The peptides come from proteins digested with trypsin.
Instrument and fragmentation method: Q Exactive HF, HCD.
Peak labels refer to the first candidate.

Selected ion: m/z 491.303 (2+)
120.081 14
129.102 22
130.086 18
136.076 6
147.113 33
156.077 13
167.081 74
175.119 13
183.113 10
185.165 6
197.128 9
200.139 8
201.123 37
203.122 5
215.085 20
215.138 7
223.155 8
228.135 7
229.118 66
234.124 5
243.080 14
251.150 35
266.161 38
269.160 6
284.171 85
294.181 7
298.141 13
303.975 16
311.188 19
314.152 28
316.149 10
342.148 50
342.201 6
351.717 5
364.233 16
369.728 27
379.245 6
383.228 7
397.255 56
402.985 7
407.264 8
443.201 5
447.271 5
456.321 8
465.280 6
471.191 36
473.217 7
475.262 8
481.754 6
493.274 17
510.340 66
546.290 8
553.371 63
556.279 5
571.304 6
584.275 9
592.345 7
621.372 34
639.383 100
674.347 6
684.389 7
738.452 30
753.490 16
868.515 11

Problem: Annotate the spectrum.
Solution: y1-18 at 129.102, y1-17 at 130.086, y1 at 147.113, a2 at 201.123, b2 at 229.118, PPV internal at 294.181, b3-18 at 298.141, b3 at 316.149, LPPV internal at 407.264, y4 at 456.321, y5 at 553.371, y7 at 753.490, y8 at 868.515

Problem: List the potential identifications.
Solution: LDSLPPVIK
How sure: 0.99
Close rivals: -

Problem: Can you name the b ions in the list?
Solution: b2 and b3.